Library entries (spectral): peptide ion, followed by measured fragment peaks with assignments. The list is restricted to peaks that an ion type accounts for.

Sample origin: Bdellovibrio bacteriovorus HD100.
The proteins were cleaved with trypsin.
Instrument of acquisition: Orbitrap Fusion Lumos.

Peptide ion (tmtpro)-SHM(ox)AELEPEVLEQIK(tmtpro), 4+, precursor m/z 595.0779
305.215 200 tag ion
326.170 256 internal PEV
338.676 108 b3++
438.714 376 b5++
451.319 999 y1+
495.255 312 b6++
559.776 579 b7++
564.403 263 y2+
672.825 595 b9++
876.421 129 b5+
1118.540 244 b7+
Probability: 0.99

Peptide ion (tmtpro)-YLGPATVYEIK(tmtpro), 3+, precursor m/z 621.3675
136.075 205 Imm-Y
252.134 223 internal PAT-H2O
265.117 90 internal YE-CO
270.145 39 internal PAT
293.112 152 internal YE
305.215 83 tag ion
451.319 873 y1+
468.277 263 b1+
564.403 570 y2+
581.361 357 b2+
638.382 999 b3+
675.432 97 y3-H2O+
693.445 292 y3+
778.478 66 a5+
806.471 240 b5+
856.507 368 y4+
889.508 494 b6-H2O+
907.517 277 b6+
988.577 67 b7-H2O+
1006.588 126 b7+
Probability: 0.99

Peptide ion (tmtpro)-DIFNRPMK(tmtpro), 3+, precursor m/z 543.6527
305.214 245 tag ion
340.209 128 y3++
420.241 879 b1+
451.320 757 y1+
466.769 133 b5-H2O++
475.771 413 b5++
533.324 457 b2+
582.361 339 y2+
605.357 853 y7++
679.414 999 y3+
680.395 318 b3+
933.510 168 b5-NH3+
Probability: 0.99

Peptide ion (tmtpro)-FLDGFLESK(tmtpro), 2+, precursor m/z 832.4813
305.215 286 tag ion
424.287 262 a1+
451.319 378 y1+
452.282 696 b1+
538.351 672 y2+
565.366 324 b2+
667.394 391 y3+
680.393 999 b3+
737.415 273 b4+
780.478 434 y4+
823.482 154 precursor-H2O++
856.487 253 a5+
884.483 557 b5+
927.547 71 y5+
969.578 69 a6+
984.567 841 y6+
997.565 396 b6+
1099.595 286 y7+
1126.607 511 b7+
1212.674 302 y8+
1213.650 157 b8+
Probability: 0.99